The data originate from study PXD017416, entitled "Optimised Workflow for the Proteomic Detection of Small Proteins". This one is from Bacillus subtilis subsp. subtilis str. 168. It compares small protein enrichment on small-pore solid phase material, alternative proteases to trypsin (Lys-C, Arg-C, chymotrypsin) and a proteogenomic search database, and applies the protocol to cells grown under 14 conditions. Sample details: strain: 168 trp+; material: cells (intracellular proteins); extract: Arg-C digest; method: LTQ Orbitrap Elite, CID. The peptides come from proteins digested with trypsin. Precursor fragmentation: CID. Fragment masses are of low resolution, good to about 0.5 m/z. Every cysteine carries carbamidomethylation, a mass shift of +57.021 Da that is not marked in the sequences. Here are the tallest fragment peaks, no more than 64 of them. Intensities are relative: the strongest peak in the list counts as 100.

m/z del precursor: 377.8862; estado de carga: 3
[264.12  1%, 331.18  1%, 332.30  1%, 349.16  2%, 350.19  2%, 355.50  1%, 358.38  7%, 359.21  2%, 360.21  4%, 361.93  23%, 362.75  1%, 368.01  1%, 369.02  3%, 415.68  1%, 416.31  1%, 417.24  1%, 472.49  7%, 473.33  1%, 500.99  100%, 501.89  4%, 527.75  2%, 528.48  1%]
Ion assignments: 358.38 [y6(2+)] | 472.49 [y8(2+)] | 500.99 [y9(2+)]
Best match: MGLDLSKVLR - 0.90
Theoretical neutral mass: 1130.6482 Da
Cleavages seen: 3 of 9
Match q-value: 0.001
Protein: Fructose-1,6-bisphosphatase class 2 (glpX, Q03224)
Residues: 246-255
Precursor neutral mass: 1130.637 Da
Stretches of unproven order: L3-D4, L5-R10